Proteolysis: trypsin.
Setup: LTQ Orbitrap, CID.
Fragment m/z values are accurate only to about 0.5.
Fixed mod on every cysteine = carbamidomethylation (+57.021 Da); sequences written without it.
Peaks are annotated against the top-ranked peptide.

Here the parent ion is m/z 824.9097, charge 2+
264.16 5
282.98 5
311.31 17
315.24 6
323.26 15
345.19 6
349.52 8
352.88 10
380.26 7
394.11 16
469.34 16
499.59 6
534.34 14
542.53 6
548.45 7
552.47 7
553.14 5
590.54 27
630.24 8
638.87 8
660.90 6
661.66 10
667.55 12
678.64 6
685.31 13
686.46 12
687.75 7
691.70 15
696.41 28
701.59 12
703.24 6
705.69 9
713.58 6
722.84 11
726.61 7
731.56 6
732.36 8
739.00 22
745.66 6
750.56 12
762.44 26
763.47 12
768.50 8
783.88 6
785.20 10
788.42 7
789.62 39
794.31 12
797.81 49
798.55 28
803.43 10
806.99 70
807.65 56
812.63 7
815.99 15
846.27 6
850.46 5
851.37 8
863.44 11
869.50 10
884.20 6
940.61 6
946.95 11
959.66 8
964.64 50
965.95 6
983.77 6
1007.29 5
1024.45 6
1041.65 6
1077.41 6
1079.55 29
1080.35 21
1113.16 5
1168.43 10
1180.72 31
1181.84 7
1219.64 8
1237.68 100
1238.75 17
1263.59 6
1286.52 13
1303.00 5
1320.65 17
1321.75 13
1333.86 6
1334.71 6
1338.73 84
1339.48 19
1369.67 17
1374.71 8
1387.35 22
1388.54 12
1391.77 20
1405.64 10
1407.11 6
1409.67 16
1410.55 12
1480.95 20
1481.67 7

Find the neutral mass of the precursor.
First m/z − 1.00728, then × 2: 1647.805 Da.

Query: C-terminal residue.
That is lysine (K).

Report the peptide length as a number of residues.
Length: 18 residues.

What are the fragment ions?
ion	m/z
b4	311.31
y3	345.19
b6	469.34
a7	542.53
b7-H2O	552.47
y6	590.54
b8-H2O	667.55
b8	685.31
y7	691.70
y15^2	705.69
y8	762.44
y8 iso1	763.47
b9-H2O	768.50
y17^2	789.62
prec-H2O^2	815.99
y9	863.44
b10-H2O	869.50
b11-H2O	940.61
y10	964.64
b12-H2O	1041.65
y11	1079.55
y12	1180.72
y12 iso1	1181.84
y13-H2O	1219.64
y13	1237.68
y13 iso1	1238.75
y14-H2O	1320.65
y14-H2O iso1	1321.75
y14	1338.73
y15-H2O	1391.77
b16	1405.64
y15	1409.67
y15 iso1	1410.55
y16	1480.95

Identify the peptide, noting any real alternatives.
{"APAATGTDTTATGSTTPK": "almost certain, 99%"}

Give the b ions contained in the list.
b4, b6, b8 and b16.